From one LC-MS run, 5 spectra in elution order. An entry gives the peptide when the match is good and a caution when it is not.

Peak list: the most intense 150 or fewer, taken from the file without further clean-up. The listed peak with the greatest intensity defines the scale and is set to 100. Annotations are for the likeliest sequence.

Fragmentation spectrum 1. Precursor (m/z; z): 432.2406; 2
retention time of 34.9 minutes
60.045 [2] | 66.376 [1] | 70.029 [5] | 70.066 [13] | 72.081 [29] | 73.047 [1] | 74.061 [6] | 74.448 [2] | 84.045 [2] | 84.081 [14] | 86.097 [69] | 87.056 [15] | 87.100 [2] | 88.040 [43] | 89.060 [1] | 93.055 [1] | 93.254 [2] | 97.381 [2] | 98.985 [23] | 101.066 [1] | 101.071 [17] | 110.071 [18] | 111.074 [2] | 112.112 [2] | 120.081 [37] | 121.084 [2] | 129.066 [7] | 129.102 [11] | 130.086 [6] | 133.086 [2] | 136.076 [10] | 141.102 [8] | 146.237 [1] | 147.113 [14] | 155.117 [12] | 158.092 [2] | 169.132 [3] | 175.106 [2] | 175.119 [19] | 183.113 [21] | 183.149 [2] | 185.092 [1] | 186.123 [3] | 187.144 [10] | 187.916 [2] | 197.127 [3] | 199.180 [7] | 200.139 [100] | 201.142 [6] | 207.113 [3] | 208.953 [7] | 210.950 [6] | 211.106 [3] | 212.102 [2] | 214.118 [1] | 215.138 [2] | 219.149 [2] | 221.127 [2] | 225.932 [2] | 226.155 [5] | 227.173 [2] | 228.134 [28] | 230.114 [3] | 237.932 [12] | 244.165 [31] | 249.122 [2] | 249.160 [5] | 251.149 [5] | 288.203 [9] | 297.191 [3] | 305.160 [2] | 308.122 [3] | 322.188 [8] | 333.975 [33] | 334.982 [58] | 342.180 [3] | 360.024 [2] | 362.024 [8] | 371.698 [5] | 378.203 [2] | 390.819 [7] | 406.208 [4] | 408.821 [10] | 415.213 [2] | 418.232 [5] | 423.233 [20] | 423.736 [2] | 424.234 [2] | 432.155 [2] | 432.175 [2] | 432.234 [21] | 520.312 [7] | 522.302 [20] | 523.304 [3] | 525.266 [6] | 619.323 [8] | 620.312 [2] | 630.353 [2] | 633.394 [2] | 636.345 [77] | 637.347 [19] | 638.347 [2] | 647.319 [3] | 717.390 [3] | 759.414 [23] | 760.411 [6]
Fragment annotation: 72.081: imm V; 74.061: imm T; 86.097: imm L/I; 87.056: a1; 87.100: imm L/I+i; 120.081: imm F; 121.084: imm F+i; 158.092: y1-17; 175.119: y1; 186.123: internal NV-28; 200.139: a2; 201.142: a2+i; 211.106: b2-17; 214.118: internal NV; 221.127: internal TF-28; 228.134: b2; 249.122: internal TF; 305.160: y2-17; 322.188: y2; 342.180: b3; 406.208: y3-17; 423.233: y3; 424.234: y3+i; 522.302: y4; 523.304: y4+i; 525.266: b5-17; 619.323: y5-17; 636.345: y5; 637.347: y5+i; 638.347: y5+2i
Rank 1: NLNVTFR, probability 99%
Mass error: +0.6 ppm; Backbone bonds with an ion: 5 of 6; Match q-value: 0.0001; Neutral mass: 862.467 Da

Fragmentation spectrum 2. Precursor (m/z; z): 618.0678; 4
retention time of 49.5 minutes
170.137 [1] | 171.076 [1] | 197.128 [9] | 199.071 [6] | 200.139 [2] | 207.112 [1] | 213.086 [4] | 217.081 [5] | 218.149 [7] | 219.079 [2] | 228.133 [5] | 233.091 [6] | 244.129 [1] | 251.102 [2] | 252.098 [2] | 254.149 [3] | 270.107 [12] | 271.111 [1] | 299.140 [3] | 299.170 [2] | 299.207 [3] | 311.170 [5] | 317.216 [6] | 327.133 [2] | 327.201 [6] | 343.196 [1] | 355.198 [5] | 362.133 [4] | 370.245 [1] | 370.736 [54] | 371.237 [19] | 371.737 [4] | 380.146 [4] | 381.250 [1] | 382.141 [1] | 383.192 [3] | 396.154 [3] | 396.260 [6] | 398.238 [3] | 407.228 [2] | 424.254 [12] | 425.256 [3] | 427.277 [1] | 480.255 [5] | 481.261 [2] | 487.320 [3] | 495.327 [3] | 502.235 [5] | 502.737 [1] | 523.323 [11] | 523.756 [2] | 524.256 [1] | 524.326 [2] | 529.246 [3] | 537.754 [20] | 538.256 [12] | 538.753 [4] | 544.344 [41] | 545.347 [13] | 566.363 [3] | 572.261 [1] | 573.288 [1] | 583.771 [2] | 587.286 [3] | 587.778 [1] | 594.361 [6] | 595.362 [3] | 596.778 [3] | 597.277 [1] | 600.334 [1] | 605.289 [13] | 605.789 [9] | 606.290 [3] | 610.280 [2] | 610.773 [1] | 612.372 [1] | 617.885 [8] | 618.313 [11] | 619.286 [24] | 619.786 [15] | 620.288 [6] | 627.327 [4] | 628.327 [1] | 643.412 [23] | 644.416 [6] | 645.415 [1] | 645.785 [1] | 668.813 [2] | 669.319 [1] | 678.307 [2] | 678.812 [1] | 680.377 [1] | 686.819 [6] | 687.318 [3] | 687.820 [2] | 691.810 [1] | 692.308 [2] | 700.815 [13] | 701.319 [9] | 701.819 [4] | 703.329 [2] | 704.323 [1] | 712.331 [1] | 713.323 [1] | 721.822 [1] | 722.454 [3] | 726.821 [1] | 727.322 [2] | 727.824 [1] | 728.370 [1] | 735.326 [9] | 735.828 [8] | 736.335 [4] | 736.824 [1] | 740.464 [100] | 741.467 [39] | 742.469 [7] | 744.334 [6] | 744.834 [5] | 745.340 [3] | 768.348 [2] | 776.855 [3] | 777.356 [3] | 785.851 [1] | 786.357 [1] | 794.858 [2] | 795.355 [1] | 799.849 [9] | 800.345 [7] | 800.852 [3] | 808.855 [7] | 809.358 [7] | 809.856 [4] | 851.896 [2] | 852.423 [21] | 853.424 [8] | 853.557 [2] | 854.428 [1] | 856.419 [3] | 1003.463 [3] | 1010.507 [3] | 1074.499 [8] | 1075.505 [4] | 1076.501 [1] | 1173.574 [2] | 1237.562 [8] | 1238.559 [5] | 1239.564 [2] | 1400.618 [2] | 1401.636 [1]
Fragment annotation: 197.128: internal PV; 199.071: internal SE-18; 200.139: y2-18; 217.081: internal SE; 218.149: y2; 219.079: internal M(ox)A; 228.133: internal GGL; 233.091: internal YS-18; 244.129: b2; 251.102: internal YS; 254.149: internal PVG; 299.140: internal YY-28; 299.207: y3-18; 311.170: internal PVGG; 317.216: y3; 327.133: internal YY; 327.201: internal VGGL; 343.196: b3; 362.133: internal YSE-18; 370.736: y8(2+); 371.237: y8(2+)+i; 371.737: y8(2+)+2i; 380.146: internal YSE; 382.141: internal M(ox)AY; 424.254: internal PVGGL; 425.256: internal PVGGL+i; 427.277: y9(2+); 480.255: b4; 481.261: b4+i; 487.320: y5; 502.235: b8(2+); 502.737: b8(2+)+i; 523.323: internal PVGGLV; 524.326: internal PVGGLV+i; 537.754: b9(2+); 538.256: b9(2+)+i; 538.753: b9(2+)+2i; 544.344: y6; 545.347: y6+i; 610.280: b10-18(2+); 610.773: b10-17(2+); 627.327: b5; 628.327: b5+i; 643.412: y7; 644.416: y7+i; 645.415: y7+2i; 691.810: b11-18(2+); 692.308: b11-17(2+); 700.815: b11(2+); 701.319: b11(2+)+i; 701.819: b11(2+)+2i; 728.370: b6; 735.326: b12-18(2+); 735.828: b12-18(2+)+i; 736.335: b12-18(2+)+2i; 740.464: y8; 741.467: y8+i; 742.469: y8+2i; 744.334: b12(2+); 744.834: b12(2+)+i; 745.340: b12(2+)+2i; 799.849: b13-18(2+); 800.345: b13-18(2+)+i; 800.852: b13-18(2+)+2i; 808.855: b13(2+); 809.358: b13(2+)+i; 809.856: b13(2+)+2i; 1003.463: b8; 1010.507: b9-64; 1074.499: b9; 1075.505: b9+i; 1076.501: b9+2i; 1237.562: b10; 1238.559: b10+i; 1239.564: b10+2i; 1400.618: b11
Rank 1: KDVHFTQM(ox)AYYSEIPVGGLVAK, probability 99%
Mass error: +0.4 ppm; Backbone bonds with an ion: 17 of 21; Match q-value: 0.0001; Neutral mass: 2468.242 Da

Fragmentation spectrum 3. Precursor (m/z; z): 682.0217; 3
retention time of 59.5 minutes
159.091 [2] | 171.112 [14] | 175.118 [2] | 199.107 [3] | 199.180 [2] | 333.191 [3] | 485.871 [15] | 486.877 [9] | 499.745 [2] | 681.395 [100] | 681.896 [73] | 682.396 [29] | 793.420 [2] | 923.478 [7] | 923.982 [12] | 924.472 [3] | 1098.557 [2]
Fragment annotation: 159.091: imm W; 171.112: a2; 199.107: b2; 333.191: y2; 793.420: y6; 923.478: y16(2+); 923.982: y16(2+)+i; 1098.557: y9
Rank 1: TPPPTHLTTGFTAEFIWK, probability 60%
Neutral mass: 2043.043 Da

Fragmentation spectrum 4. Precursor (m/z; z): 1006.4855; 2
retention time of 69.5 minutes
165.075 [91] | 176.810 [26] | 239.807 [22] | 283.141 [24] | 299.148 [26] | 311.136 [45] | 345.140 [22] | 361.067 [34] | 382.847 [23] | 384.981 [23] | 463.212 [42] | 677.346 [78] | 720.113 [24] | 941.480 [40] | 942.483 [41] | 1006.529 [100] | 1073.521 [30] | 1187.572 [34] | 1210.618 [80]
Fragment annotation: 283.141: a2; 311.136: b2; 345.140: internal TNE; 463.212: y5; 677.346: y7; 1210.618: y12
Rank 1: FYTNEFGTYLVTIGSDGK, probability 60%
Neutral mass: 2010.956 Da

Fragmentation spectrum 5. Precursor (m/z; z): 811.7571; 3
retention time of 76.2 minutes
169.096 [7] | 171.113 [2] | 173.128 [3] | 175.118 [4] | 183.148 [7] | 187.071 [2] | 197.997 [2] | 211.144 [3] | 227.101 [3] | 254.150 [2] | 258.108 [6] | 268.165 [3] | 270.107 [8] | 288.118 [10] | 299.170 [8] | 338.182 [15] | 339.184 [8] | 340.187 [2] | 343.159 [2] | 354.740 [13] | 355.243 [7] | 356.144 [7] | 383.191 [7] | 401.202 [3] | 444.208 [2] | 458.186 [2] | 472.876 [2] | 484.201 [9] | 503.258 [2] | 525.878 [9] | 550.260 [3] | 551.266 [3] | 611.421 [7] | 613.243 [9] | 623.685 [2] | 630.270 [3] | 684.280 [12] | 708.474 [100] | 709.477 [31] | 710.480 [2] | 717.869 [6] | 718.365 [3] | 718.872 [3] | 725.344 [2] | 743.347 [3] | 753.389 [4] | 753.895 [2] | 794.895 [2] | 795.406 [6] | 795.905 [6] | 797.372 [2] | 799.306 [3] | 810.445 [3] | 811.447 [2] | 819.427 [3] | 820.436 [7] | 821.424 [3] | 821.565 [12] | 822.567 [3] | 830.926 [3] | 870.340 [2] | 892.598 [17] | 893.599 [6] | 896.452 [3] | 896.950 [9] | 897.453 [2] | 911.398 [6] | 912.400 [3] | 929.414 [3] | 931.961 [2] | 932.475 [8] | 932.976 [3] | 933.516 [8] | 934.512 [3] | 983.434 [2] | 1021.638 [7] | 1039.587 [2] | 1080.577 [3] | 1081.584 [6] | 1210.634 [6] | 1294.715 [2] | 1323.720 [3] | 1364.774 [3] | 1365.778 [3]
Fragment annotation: 169.096: internal AP; 175.118: y1; 183.148: internal IP-28; 187.071: b2; 211.144: internal IP; 227.101: internal PE; 258.108: internal EQ; 270.107: b3-18; 288.118: b3; 343.159: internal IND; 354.740: y6(2+); 355.243: y6(2+)+i; 356.144: internal PEE; 383.191: b4-18; 401.202: b4; 444.208: internal TIND; 458.186: internal NDID; 484.201: internal PEEQ; 611.421: y5; 613.243: b6-17; 630.270: b6; 684.280: internal PEEQEA; 708.474: y6; 709.477: y6+i; 710.480: y6+2i; 725.344: b7-18; 743.347: b7; 821.565: y7; 822.567: y7+i; 892.598: y8; 893.599: y8+i; 911.398: b9-18; 912.400: b9-18+i; 929.414: b9; 1021.638: y9
Rank 1: DATINDIDAPEEQEAIPPLLLR, probability 99%
Mass error: +2.5 ppm; Backbone bonds with an ion: 12 of 21; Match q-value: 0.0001; Neutral mass: 2432.249 Da

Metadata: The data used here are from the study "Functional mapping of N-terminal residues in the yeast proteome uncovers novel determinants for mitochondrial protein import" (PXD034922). Source species: Saccharomyces cerevisiae. The study tests whether N-terminal acetyltransferases NatA, NatB and NatC bind translating ribosomes that make specific sets of proteins, especially mitochondrial precursors for NatC. Protein A-tagged catalytic subunits (Ard1p, Nat3p, Mak3p) were immunoprecipitated by selective translating ribosome affinity purification, with an untagged strain as control. Co-purified proteins were identified by label-free LC-MS/MS in two independent experiments. Experimental condition: strain: BY4741; material: cells; genotype: ARD1-protein A tagged; treatment: bait Ard1p (NatA); extract: IgG affinity purification of translating ribosomes (sel-TRAP). Peptides were generated by digestion with trypsin. Fragment spectra were generated by HCD and measured on Q Exactive.